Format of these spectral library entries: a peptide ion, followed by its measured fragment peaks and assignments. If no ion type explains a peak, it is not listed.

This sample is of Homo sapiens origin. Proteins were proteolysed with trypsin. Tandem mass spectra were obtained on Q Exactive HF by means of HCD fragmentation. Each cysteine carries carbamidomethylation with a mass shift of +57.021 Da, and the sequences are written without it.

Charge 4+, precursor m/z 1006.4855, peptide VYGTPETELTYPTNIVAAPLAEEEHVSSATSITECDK
```
129.103; 19 "y1-H2O"
130.087; 12 "y1-NH3"
136.076; 45 "immonium Y"
147.113; 20 "y1"
235.144; 31 "a2"
242.150; 12 "int. VAA"
263.139; 25 "b2"
295.140; 23 "int. PTN-H2O"
313.152; 33 "int. PTN"
320.162; 10 "b3"
398.241; 17 "int. NIVA"
421.210; 29 "b4"
422.168; 13 "y3"
426.236; 24 "int. PTNI"
525.302; 15 "int. PTNIV"
551.212; 10 "y4"
570.278; 15 "int. PETEL"
652.265; 24 "y5"
852.385; 15 "y7"
859.376; 8 "b8-H2O"
923.780; 9 "y26 3+"
953.428; 12 "y8"
990.478; 9 "b9"
1051.984; 100 "y19 2+"
1073.519; 21 "b10-H2O"
1087.501; 33 "y20 2+"
1091.542; 14 "b10"
1114.514; 9 "y21-NH3 2+"
1123.019; 70 "y21 2+"
1163.551; 10 "y22-H2O 2+"
1172.563; 70 "y22 2+"
1198.530; 31 "y11"
1229.095; 9 "y23 2+"
1229.600; 18 "y23 2+ 13C"
1236.576; 27 "b11-H2O"
1237.587; 41 "b11-H2O 13C"
1254.585; 32 "b11"
1297.595; 17 "y12"
1434.663; 16 "y13"
1435.670; 16 "y13 13C"
```
Estimated probability: 0.99